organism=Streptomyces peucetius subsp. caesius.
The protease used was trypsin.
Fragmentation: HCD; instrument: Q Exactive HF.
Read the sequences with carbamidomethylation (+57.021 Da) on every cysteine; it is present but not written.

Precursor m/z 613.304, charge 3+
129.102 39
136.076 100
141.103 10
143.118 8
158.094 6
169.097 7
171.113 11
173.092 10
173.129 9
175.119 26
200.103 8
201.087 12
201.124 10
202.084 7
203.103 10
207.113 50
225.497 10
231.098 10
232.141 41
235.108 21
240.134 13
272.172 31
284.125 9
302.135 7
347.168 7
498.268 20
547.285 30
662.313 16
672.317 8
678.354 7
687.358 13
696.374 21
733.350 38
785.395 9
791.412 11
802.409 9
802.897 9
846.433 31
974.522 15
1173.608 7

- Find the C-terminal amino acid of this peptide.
  Arginine [R].

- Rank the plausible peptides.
  YATEAEAQKIADSLDGR [99%]

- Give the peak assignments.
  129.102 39 ?
136.076 100 immonium Y
141.103 10 ?
143.118 8 ?
158.094 6 y1-NH3
169.097 7 ?
171.113 11 ?
173.092 10 AT internal
173.129 9 SL-CO internal
175.119 26 y1
200.103 8 AQ internal
201.087 12 EA internal
201.124 10 SL internal
202.084 7 ?
203.103 10 TE-CO internal
207.113 50 a2
225.497 10 ?
231.098 10 TE internal
232.141 41 y2
235.108 21 b2
240.134 13 ?
272.172 31 ?
284.125 9 ATE-H2O internal
302.135 7 ATE internal
347.168 7 y3
498.268 20 ?
547.285 30 y5
662.313 16 y6
672.317 8 ?
678.354 7 y13-H2O++
687.358 13 y13++
696.374 21 ?
733.350 38 y7
785.395 9 ?
791.412 11 ?
802.409 9 y15++
802.897 9 ?
846.433 31 y8
974.522 15 y9
1173.608 7 ?

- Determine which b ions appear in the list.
  b2.

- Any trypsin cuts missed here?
  Missed cleavage count: 1; located after K9.